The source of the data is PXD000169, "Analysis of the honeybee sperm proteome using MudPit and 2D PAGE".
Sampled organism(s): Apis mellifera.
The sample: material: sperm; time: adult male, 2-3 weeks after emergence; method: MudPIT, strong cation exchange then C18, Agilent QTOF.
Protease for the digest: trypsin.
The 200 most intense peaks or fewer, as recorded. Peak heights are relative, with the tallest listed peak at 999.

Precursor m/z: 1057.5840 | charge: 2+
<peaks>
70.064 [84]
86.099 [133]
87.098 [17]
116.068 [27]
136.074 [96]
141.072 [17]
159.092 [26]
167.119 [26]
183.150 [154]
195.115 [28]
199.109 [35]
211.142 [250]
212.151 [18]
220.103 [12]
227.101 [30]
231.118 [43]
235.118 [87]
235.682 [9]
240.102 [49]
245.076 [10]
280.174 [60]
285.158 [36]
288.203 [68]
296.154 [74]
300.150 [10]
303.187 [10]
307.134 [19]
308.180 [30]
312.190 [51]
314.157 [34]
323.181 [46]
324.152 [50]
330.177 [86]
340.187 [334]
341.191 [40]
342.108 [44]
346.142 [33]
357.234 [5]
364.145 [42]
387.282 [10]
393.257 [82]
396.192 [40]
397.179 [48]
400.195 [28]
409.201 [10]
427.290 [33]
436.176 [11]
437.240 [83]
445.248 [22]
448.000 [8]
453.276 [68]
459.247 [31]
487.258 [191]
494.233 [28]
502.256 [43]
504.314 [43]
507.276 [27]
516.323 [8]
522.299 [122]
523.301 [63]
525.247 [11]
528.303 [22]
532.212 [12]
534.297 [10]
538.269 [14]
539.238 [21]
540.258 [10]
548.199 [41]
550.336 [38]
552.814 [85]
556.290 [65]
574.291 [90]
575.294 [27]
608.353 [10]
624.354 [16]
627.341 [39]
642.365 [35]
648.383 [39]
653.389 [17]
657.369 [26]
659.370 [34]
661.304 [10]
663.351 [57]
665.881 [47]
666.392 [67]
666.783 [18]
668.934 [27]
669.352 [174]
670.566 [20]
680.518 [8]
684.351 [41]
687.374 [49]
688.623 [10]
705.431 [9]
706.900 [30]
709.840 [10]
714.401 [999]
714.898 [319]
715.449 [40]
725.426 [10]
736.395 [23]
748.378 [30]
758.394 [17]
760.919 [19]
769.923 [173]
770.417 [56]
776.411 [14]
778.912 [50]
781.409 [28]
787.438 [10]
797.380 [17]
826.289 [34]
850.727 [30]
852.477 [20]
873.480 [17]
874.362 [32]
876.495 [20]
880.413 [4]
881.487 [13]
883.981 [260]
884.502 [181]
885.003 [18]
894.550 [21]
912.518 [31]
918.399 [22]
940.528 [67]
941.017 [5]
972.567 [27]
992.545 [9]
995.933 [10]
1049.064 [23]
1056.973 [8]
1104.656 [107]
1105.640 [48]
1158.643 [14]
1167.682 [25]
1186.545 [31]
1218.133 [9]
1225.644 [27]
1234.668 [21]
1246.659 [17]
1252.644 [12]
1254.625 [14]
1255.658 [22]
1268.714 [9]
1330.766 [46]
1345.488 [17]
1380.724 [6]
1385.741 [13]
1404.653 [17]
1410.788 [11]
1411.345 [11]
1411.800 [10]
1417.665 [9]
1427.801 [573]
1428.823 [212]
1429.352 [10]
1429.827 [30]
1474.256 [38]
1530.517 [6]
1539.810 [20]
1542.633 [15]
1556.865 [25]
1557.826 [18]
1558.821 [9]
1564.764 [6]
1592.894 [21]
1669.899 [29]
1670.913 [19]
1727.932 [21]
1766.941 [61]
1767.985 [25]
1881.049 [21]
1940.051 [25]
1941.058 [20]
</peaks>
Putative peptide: FSIPLEPPEPIIQHEVIR
Confidence: 0.99
Modified residues: none; Theoretical neutral mass: 2113.1572 Da; Precursor error: -1.8 ppm; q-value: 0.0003; Neutral mass: 2113.153 Da
Annotation: 714.40 [y12 2+] | 1427.80 [y12] | 340.19 [int(PLE)] | 714.90 [y12 2+ isotope] | 883.98 [y15 2+] | 211.14 [int(IP)] | 1428.82 [y12 isotope] | 669.35 [b6-H2O] | 769.92 [y13-H2O 2+] | 183.15 [int(IP-CO)] | 86.10 [immonium L/I] | 1104.66 [y9] | 330.18 [b3-H2O] | 552.81 [y9 2+] | 70.06 [immonium P] | 437.24 [int(PLEP)] | 288.20 [y2] | 453.28 [int(IPLE)] | 666.39 [y11 2+ isotope] | 940.53 [y16 2+] | 1766.94 [y15] | 770.42 [y13-H2O 2+ isotope] | 324.15 [int(EPP)] | 778.91 [y13 2+] | 687.37 [b6] | 665.88 [y11 2+] | 1330.77 [y11] | 341.19 [int(PLE) isotope] | 199.11 [int(EP-CO)] | 659.37 [a6] | 1429.83 [y12 2nd isotope] | 227.10 [int(EP)] | 1669.90 [y14] | 195.12 [int(PP)] | 494.23 [int(QHEV)] | 781.41 [y6] | 167.12 [int(PP-CO)] | 657.37 [y11-NH3 2+] | 1556.87 [y13] | 1940.05 [b17] | 1049.06 [prec-NH3 2+] | 445.25 [b4] | 894.55 [y7] | 1727.93 [b15] | 876.50 [y7-H2O] | 1539.81 [y13-NH3] | 1941.06 [b17 isotope] | 1670.91 [y14 isotope] | 653.39 [y5] | 881.49 [b8] | 1410.79 [y12-NH3] | 534.30 [int(PLEPP)] | 608.35 [y10-H2O 2+] | 387.28 [y3] | 1411.80 [y12-NH3 isotope] | 992.55 [b9-H2O] | 516.32 [y4] | 941.02 [y16 2+ isotope]